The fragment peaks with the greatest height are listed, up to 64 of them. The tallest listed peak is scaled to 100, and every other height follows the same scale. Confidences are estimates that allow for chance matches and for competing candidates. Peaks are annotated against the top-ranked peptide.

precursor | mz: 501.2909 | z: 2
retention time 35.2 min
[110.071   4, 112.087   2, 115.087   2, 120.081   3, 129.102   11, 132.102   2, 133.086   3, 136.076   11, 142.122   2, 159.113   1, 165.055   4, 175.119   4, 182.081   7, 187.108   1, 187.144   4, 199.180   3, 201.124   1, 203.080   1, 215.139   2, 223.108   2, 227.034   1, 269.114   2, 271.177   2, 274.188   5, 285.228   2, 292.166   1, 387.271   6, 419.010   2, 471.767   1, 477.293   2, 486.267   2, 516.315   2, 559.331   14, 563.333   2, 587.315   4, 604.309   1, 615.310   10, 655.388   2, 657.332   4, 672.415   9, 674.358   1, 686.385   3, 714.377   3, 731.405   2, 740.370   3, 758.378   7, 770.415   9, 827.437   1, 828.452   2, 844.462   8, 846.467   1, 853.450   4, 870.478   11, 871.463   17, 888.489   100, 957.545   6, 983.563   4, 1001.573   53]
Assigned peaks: 112.087 = imm. R-NH3 | 132.102 = y1 | 187.144 = a2 | 215.139 = b2 | 271.177 = y2-NH3 | 387.271 = y3 | 486.267 = b4 | 516.315 = y4 | 587.315 = a5 | 615.310 = b5 | 655.388 = y5-NH3 | 672.415 = y5 | 686.385 = a6 | 714.377 = b6 | 770.415 = y6-NH3 | 853.450 = b7-NH3 | 870.478 = b7 | 871.463 = y7-NH3 | 888.489 = y7 | 1001.573 = precursor
Interpretation: LTDREVRL (0.99)
Error: +0.7 ppm
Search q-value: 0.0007
Stretches of unproven order: none

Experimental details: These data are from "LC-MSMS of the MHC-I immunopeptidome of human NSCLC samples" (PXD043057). Sample origin: Homo sapiens. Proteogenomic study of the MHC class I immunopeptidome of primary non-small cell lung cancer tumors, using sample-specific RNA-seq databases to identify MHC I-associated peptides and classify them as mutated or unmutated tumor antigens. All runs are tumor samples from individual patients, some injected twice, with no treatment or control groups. Enzyme: none (no digestion step). Spectra from orbitrap.